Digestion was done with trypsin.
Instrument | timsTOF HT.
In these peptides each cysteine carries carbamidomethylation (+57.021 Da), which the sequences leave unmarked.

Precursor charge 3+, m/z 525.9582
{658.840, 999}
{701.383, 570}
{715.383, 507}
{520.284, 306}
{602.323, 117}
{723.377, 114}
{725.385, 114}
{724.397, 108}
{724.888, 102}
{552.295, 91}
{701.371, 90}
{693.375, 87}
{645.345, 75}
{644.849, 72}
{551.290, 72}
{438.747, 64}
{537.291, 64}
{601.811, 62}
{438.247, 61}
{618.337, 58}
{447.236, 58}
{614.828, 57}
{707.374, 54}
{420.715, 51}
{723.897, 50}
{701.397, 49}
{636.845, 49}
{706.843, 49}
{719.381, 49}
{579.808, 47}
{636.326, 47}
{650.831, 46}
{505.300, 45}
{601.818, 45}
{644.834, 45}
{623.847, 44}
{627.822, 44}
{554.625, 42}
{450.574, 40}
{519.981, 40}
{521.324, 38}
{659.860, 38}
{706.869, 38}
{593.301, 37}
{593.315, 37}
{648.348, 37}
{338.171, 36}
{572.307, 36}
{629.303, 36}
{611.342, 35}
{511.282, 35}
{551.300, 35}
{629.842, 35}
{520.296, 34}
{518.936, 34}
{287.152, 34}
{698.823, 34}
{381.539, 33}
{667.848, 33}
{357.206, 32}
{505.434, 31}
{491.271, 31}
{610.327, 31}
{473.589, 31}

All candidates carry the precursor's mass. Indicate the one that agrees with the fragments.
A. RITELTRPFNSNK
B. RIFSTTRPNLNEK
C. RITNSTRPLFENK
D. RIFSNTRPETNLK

RIFSNTRPETNLK, labeled D.

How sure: very strong, 99%
Ion assignments: 438.247 (b7^2+), 438.747 (b7^2+ 13C), 520.284 (precursor-NH3^3+), 551.290 (b9^2+), 593.301 (b10-NH3^2+), 601.818 (b10^2+), 618.337 (b5), 644.834 (y11-H2O^2+), 658.840 (b11^2+), 701.371 (b6-H2O), 701.383 (y6), 706.869 (b12-NH3^2+), 707.374 (b12-NH3^2+ 13C), 715.383 (b12^2+), 719.381 (b6)